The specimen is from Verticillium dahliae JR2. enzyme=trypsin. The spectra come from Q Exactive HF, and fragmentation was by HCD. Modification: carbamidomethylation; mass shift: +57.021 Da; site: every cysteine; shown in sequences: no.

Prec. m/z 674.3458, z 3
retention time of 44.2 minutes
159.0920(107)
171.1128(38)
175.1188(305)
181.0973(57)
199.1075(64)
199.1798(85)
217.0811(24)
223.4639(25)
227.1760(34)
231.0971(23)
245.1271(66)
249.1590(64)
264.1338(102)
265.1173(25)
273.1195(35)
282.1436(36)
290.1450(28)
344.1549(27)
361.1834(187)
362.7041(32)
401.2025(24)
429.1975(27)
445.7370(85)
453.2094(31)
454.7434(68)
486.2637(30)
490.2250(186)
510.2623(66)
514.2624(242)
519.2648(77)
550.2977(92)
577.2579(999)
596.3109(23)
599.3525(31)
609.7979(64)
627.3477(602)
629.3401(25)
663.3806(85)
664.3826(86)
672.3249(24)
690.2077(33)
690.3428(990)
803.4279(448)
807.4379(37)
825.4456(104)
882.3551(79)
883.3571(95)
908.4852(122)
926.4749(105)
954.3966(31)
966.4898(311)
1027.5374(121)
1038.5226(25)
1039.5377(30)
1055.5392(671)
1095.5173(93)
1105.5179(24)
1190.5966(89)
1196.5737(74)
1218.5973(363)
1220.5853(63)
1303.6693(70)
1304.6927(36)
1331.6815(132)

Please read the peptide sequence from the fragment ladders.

Neutral mass 2020.016 Da (precursor m/z 674.3458, 3+).

y ladder, starting at 19.018 for water plus a proton, read from the C-terminus:
y1 175.1188: +156.1010 = R
y2 290.1450: +115.0262 = D
y3 361.1834: +71.0384 = A
y4 490.2250: +129.0416 = E
y5 577.2579: +87.0329 = S
y6 690.3428: +113.0849 = L/I
y7 803.4279: +113.0851 = L/I
y8 966.4898: +163.0619 = Y
y9 1095.5173: +129.0275 = E
y10 1196.5737: +101.0564 = T
Last y -> MH+ (whole peptide): 824.45 = a stretch that the mass alone does not identify

b series | from N-terminus | start H+ (1.007):
b(n) 514.2624: +513.2551 = a stretch that the mass alone does not identify
b(n) 627.3477: +113.0853 = L/I
b(n) 825.4456: +198.0979 = a gap that could be P + T
b(n) 1055.5392: +230.0936 = a gap that could be E + T, or M + V
b(n) 1218.5973: +163.0581 = Y
b(n) 1331.6815: +113.0842 = L/I

What the steps support is [513.2551 Da]L[198.0979 Da]TEYLLSEADR; they leave the rest open. L stands for leucine or isoleucine, which have the same mass.

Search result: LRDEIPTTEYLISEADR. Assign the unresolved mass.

513.2551 Da is LRDE, whose residues add up to 513.255.
198.0979 Da is PT, whose residues add up to 198.100.
The whole peptide comes to 2020.011 Da, against 2020.016 measured.

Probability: 0.99
Identified fragments: internal PT-CO = 171.1128 | y(1)+ = 175.1188 | y(3)++ = 181.0973 | internal PT = 199.1075 | internal LI-CO = 199.1798 | internal SE = 217.0811 | internal LI = 227.1760 | internal TE = 231.0971 | y(2)-NH3+ = 273.1195 | y(2)+ = 290.1450 | y(3)-NH3+ = 344.1549 | y(3)+ = 361.1834 | b(6)++ = 362.7041 | internal ISEA = 401.2025 | internal PTTE = 429.1975 | b(8)-H2O++ = 454.7434 | a(4)+ = 486.2637 | y(4)+ = 490.2250 | b(4)+ = 514.2624 | b(9)-H2O++ = 519.2648 | y(5)+ = 577.2579 | a(5)+ = 599.3525 | b(10)++ = 609.7979 | b(5)+ = 627.3477 | y(6)-H2O+ = 672.3249 | y(6)+ = 690.3428 | y(7)+ = 803.4279 | b(7)-H2O+ = 807.4379 | b(7)+ = 825.4456 | b(8)-H2O+ = 908.4852 | y(8)+ = 966.4898 | a(9)+ = 1027.5374 | b(9)-NH3+ = 1038.5226 | b(9)+ = 1055.5392 | y(9)+ = 1095.5173 | y(10)+ = 1196.5737 | b(10)+ = 1218.5973 | b(11)+ = 1331.6815
Likely also present: HVELALWDTAGQEDYDR, charge 3, m/z 673.31; its peaks: y(3)+ = 453.2094 | b(5)+ = 550.2977 | b(6)+ = 663.3806 | y(7)+ = 882.3551